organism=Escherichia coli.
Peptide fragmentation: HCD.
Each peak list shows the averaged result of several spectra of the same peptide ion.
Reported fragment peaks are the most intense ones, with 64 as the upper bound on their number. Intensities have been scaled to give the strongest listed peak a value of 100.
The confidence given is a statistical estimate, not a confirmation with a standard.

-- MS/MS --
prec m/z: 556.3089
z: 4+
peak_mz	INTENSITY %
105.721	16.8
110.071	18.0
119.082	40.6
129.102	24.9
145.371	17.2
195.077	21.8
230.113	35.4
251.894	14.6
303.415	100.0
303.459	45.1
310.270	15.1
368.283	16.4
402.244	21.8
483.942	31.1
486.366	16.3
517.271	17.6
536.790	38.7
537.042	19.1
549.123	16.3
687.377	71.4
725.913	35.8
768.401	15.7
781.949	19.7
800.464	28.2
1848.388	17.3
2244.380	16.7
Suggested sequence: TQESTLLHAIEKALGIDQVR (confidence 90%)
Formula: C96H164N28O32; Calculated mass: 2221.2066 Da; Share of listed intensity explained: 33%; Bonds covered: 7 of 19; Residues whose order the peaks leave open: T1-Q2, E3-L6, H8-A13, G15-I16, Q18-R20
Interpreted peaks:
y(6)	687.377
b(2)	230.113
y(13) 3+	483.942
y(7)	800.464
y(3)	402.244
y(14) 2+	781.949
imm H	110.071
y(4)	517.271